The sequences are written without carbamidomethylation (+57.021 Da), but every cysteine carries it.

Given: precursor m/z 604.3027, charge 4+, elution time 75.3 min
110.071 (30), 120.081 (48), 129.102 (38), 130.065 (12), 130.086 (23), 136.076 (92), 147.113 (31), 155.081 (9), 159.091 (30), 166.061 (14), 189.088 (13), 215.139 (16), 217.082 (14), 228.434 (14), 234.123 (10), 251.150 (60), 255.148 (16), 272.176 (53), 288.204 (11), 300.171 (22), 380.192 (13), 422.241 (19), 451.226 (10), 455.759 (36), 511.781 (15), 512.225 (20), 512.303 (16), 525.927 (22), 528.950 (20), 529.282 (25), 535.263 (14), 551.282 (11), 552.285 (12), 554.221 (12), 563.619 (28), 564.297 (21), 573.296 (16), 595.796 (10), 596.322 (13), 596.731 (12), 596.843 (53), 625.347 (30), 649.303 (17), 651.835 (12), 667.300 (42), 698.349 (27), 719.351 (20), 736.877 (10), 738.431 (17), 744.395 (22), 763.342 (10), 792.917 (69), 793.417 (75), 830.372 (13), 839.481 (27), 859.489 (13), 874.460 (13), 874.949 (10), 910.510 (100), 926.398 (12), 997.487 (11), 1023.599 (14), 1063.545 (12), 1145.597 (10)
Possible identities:
- LHEATDYPWRPALS[Dehydrated]PFEFQK, 85%
Precursor mass error: -1.6 ppm
Residues whose order the peaks leave open: L1-H2, W9-R10, P11-A12, L13-P15, F18-Q19
What each peak is:
110.071 30 imm H
120.081 48 imm F
129.102 38 y1-18
130.065 12 unassigned
130.086 23 y1-17
136.076 92 imm Y
147.113 31 y1
155.081 9 unassigned
159.091 30 imm W
166.061 14 unassigned
189.088 13 int TD-28
215.139 16 unassigned
217.082 14 int TD
228.434 14 unassigned
234.123 10 unassigned
251.150 60 b2
255.148 16 unassigned
272.176 53 unassigned
288.204 11 unassigned
300.171 22 unassigned
380.192 13 b3
422.241 19 y3
451.226 10 b4
455.759 36 unassigned
511.781 15 unassigned
512.225 20 unassigned
512.303 16 unassigned
525.927 22 unassigned
528.950 20 y13(3+)
529.282 25 y13(3+) M+1
535.263 14 unassigned
551.282 11 y4
552.285 12 b5
554.221 12 unassigned
563.619 28 unassigned
564.297 21 y10-18(2+)
573.296 16 y10(2+)
595.796 10 unassigned
596.322 13 unassigned
596.731 12 unassigned
596.843 53 unassigned
625.347 30 unassigned
649.303 17 b6-18
651.835 12 unassigned
667.300 42 b6
698.349 27 y5
719.351 20 b12(2+)
736.877 10 unassigned
738.431 17 unassigned
744.395 22 y12(2+)
763.342 10 unassigned
792.917 69 y13(2+)
793.417 75 y13(2+) M+1
830.372 13 b7
839.481 27 unassigned
859.489 13 unassigned
874.460 13 y14(2+)
874.949 10 unassigned
910.510 100 unassigned
926.398 12 unassigned
997.487 11 unassigned
1023.599 14 unassigned
1063.545 12 unassigned
1145.597 10 y10

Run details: Material from Rattus norvegicus was analysed. The sample: material: decellularized polycaprolactone fiber reinforced biotube. Protease for the digest: trypsin. How were the spectra acquired? On Orbitrap Fusion, using HCD.